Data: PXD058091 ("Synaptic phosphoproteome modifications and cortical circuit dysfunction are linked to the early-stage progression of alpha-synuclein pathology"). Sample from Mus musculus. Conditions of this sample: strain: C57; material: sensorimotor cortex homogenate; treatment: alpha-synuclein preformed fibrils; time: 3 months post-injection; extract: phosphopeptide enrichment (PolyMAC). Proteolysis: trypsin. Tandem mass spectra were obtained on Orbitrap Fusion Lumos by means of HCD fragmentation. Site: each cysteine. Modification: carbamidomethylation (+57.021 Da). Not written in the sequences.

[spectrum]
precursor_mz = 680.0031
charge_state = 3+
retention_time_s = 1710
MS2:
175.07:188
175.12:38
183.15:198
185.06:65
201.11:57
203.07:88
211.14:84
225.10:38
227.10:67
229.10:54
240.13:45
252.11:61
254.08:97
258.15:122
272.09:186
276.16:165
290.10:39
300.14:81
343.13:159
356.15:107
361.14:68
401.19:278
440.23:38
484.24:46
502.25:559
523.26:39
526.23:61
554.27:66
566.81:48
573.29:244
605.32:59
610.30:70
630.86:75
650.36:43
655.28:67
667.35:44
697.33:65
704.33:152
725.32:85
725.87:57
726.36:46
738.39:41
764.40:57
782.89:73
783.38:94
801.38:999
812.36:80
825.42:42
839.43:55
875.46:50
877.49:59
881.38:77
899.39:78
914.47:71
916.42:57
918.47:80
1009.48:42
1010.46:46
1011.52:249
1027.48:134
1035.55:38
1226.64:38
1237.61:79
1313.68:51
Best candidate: DSSALNHSSKPLPMAPEEK
Certainty: almost certain, 99%
Formula: C86H140N24O31S
Calculated mass: 2036.9837 Da
Precursor error: +1.8 ppm
Protein: Serine/threonine-protein kinase PAK 3 (Pak3, Q61036)
Protein positions: 24-42
Neutral mass: 2036.987 Da
Residues the ladder does not order: D1-S2, P16-E17, E18-K19
Peaks accounted for: 175.07: a2; 183.15: int(PL-CO); 185.06: b2-H2O; 201.11: int(PM-CO); 203.07: b2; 211.14: int(PL); 225.10: int(HS); 227.10: int(PE); 229.10: int(PM); 252.11: int(NH); 258.15: y2-H2O; 272.09: b3-H2O; 276.16: y2; 290.10: b3; 300.14: int(PMA); 343.13: b4-H2O; 356.15: int(PEE); 361.14: b4; 401.19: y7 2+; 440.23: int(HSSK); 484.24: y4-H2O; 502.25: y4; 526.23: int(PMAPE); 573.29: y5; 605.32: y11-NH3 2+; 610.30: b12-H2O 2+; 655.28: int(PMAPEE); 697.33: a7; 704.33: y6; 725.32: b7; 725.87: y13 2+; 782.89: y14 2+; 801.38: y7; 812.36: b8; 839.43: y15 2+; 881.38: b9-H2O; 899.39: b9; 914.47: y8; 918.47: y17 2+; 1009.48: b10-H2O; 1010.46: b10-NH3; 1011.52: y9; 1027.48: b10; 1226.64: y11; 1237.61: b12; 1313.68: y12